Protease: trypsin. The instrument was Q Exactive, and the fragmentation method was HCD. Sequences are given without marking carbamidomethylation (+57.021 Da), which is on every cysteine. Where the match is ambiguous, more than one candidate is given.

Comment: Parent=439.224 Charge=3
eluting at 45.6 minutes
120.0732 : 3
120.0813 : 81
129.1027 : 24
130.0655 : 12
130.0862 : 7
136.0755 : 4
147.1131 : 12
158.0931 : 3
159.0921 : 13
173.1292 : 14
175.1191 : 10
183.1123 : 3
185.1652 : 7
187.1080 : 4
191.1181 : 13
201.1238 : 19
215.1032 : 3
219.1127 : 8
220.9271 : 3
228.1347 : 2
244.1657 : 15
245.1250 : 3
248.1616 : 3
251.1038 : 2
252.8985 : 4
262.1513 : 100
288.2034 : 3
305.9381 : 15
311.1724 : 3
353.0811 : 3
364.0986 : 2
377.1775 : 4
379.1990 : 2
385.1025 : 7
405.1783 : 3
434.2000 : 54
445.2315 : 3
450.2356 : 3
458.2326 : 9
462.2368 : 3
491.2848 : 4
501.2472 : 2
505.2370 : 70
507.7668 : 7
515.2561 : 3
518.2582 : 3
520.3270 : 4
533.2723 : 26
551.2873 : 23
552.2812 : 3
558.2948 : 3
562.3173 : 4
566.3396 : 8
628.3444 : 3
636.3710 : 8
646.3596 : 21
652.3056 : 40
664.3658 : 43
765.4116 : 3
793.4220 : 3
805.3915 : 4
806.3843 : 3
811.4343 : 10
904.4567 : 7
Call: KSYATIFAGDSR
Estimated probability: 90%
Modified residues: none
Theoretical neutral mass: 1314.6568 Da
Matched intensity: 67%
Backbone bonds with an ion: 9 of 11
Order not shown by the fragments: K1-Y3
Assignments: imm(F) 120.0813, imm(Y) 136.0755, y(1)-NH3 158.0931, y(1) 175.1191, FA-CO internal 191.1181, FA internal 219.1127, y(2)-NH3 245.1250, SY internal 251.1038, y(2) 262.1513, y(3) 377.1775, b(3) 379.1990, y(4) 434.2000, b(4) 450.2356, y(5) 505.2370, b(5)-H2O 533.2723, b(5) 551.2873, a(6) 636.3710, b(6)-H2O 646.3596, y(6) 652.3056, b(6) 664.3658, b(7)-H2O 793.4220, b(7) 811.4343